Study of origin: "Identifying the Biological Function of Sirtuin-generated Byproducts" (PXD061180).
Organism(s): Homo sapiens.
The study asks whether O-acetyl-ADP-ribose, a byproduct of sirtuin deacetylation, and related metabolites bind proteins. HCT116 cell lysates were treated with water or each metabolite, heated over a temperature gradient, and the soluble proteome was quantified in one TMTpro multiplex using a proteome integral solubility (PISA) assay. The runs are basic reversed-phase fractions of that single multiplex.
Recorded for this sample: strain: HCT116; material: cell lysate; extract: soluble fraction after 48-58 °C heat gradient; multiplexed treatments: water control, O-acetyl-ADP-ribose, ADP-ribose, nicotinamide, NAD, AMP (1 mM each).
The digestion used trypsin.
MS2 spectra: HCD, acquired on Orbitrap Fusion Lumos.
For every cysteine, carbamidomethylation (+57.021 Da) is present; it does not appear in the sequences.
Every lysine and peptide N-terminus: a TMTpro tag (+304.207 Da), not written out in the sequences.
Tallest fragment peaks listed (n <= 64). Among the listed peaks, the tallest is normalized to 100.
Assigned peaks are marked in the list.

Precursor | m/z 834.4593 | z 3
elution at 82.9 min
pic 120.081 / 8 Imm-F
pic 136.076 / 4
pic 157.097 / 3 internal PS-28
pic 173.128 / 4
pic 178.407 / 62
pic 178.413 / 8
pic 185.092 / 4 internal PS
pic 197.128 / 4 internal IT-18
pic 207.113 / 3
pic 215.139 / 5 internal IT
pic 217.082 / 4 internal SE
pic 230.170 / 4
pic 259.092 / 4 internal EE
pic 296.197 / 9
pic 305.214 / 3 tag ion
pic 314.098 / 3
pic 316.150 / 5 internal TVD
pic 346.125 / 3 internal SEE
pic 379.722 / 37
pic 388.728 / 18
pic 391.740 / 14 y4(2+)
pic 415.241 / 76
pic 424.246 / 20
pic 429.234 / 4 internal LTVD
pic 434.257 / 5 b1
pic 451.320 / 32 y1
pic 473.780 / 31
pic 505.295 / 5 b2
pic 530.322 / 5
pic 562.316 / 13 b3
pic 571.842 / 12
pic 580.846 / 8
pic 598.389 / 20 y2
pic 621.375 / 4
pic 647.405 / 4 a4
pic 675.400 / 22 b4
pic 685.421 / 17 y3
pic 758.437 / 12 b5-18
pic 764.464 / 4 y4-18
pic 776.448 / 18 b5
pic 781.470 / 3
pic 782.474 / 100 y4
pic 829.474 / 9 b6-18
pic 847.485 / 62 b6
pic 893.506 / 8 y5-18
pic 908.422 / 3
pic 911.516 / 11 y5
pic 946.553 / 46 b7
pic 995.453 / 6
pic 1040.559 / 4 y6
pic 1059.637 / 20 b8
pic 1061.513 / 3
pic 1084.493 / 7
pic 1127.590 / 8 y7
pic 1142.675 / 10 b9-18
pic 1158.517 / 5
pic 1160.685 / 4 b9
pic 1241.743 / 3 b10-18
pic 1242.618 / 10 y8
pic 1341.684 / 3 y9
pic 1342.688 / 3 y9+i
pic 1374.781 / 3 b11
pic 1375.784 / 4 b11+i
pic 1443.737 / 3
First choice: EAGITAVLTVDSEEPSFK
Confidence: secure
Formula: C99[13C]14H183N21[15N]4O37 | Share of listed intensity explained: 61% | Bonds covered: 17 of 17 | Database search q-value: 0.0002 | Order not shown by the fragments: none